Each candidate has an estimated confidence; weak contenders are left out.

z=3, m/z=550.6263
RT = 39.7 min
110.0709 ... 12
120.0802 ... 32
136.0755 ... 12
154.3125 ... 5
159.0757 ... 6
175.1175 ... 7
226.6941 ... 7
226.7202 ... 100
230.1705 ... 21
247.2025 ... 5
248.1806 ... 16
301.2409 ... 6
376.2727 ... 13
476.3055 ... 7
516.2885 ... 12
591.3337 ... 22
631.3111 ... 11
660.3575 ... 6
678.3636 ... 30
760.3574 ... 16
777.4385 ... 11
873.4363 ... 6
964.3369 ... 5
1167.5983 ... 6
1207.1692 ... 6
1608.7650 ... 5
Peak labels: [(175.1175, "y1 +R"), (516.2885, "y4 +LNN"), (631.3111, "y5 +D"), (760.3574, "y6 +E"), (873.4363, "y7 +L"), (476.3055, "b2 +[TMT6plex]-VF"), (591.3337, "b3 +D"), (678.3636, "b4 +S"), (777.4385, "b5 +V"), (660.3575, "b4-H2O"), (301.2409, "a1"), (120.0802, "immonium F"), (230.1705, "intact tag")]
Peptide: [TMT6plex]-VFDSVLEDLNNR - confident, 99%
Mods: a TMT 6/10/11-plex tag on the N-terminus; Calculated mass: 1648.8623 Da; Precursor error: -3.2 ppm; Share of listed intensity explained: 48%; Bonds covered: 8 of 11; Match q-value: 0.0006; Precursor neutral mass: 1648.857 Da; Stretches of unproven order: V1-F2, L9-N11

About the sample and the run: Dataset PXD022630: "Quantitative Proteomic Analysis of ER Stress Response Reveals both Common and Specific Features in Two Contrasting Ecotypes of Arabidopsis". Sampled organism(s): Arabidopsis thaliana. Sample conditions: material: whole seedlings. The proteins were cleaved with trypsin. The measurements used Q Exactive as the mass spectrometer and HCD for fragmentation.